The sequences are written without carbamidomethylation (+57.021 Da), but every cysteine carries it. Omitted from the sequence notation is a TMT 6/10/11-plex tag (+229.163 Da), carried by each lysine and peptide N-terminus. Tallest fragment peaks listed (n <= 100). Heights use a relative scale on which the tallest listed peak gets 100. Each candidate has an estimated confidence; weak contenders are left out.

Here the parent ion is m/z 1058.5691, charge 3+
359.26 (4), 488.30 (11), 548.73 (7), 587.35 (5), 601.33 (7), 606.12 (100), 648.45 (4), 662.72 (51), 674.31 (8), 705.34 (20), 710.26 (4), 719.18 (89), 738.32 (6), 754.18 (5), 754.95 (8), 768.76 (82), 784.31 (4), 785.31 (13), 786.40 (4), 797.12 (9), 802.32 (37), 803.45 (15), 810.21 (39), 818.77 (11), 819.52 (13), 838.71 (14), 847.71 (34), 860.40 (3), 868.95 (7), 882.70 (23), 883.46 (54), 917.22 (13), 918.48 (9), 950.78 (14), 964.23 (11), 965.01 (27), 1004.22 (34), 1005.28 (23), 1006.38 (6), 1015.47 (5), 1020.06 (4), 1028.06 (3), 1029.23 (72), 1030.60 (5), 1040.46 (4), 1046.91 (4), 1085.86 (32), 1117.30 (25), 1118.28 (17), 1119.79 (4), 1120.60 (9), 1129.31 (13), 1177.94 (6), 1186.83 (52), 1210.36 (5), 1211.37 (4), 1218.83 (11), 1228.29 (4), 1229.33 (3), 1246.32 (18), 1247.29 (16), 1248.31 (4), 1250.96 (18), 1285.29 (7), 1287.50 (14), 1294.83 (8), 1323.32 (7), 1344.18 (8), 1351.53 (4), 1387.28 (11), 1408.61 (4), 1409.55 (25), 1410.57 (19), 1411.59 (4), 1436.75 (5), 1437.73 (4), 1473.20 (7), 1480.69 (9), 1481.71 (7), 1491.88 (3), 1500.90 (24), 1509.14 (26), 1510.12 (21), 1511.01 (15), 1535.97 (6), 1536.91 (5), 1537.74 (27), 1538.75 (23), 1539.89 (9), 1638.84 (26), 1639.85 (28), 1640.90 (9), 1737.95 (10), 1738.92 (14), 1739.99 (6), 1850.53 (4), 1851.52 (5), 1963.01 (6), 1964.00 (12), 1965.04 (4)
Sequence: EEIHKDLLVTGAYEISDQSGGAGGLR
Confidence in the match: 0.99
Theoretical neutral mass: 3172.6770 Da; From protein: Transmembrane emp24 domain-containing protein 10 (TMED10, P49755); Species: Homo sapiens; Neutral mass: 3172.685 Da; Order taken from the database: K5-D6, G20-R26
Marked peaks: b1 (359.26) | b2 (488.30) | y7 (587.35) | b3 (601.33) | b6 2+ (606.12) | b7 2+ (662.72) | y8 (674.31) | y14 2+ (705.34) | b8 2+ (719.18) | b4 (738.32) | y9-H2O (784.31) | y9-NH3 (785.31) | y9-NH3 isotope (786.40) | y9 (802.32) | y9 isotope (803.45) | b10 2+ (818.77) | b11 2+ (847.71) | y18-H2O 2+ (860.40) | b12 2+ (883.46) | y10 (917.22) | b13 2+ (965.01) | y11 (1004.22) | y11 isotope (1005.28) | b14-H2O 2+ (1020.06) | b14 2+ (1029.23) | b15 2+ (1085.86) | y12 (1117.30) | y12 isotope (1118.28) | b16-NH3 2+ or b16-H2O 2+ (1120.60) | b16 2+ (1129.31) | b17 2+ (1186.83) | y22 2+ (1218.83) | y13 (1246.32) | y13 isotope (1247.29) | b18 2+ (1250.96) | b19-H2O 2+ (1285.29) | y23 2+ (1287.50) | y24 2+ (1344.18) | y14 (1409.55) | y14 isotope (1410.57) | b8 (1436.75) | b8 isotope (1437.73) | y15 (1480.69) | y15 isotope (1481.71) | b9 (1535.97) | b9 isotope (1536.91) | y16 (1537.74) | y16 isotope (1538.75) | y17 (1638.84) | y17 isotope (1639.85) | y18 (1737.95) | y20 (1964.00) | y20 isotope (1965.04)

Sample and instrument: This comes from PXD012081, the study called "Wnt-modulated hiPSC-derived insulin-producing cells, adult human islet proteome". Biological source: Homo sapiens. Sample conditions: run type: fraction series; material: hiPSC-derived pancreatic endocrine cells and adult pancreatic islets (mixed in TMT pool); extract: basic pH reversed-phase peptide fraction. Digested with trypsin. Fragmentation: CID; instrument: Orbitrap Fusion. Low-resolution MS/MS; allow 0.5 m/z on fragment masses.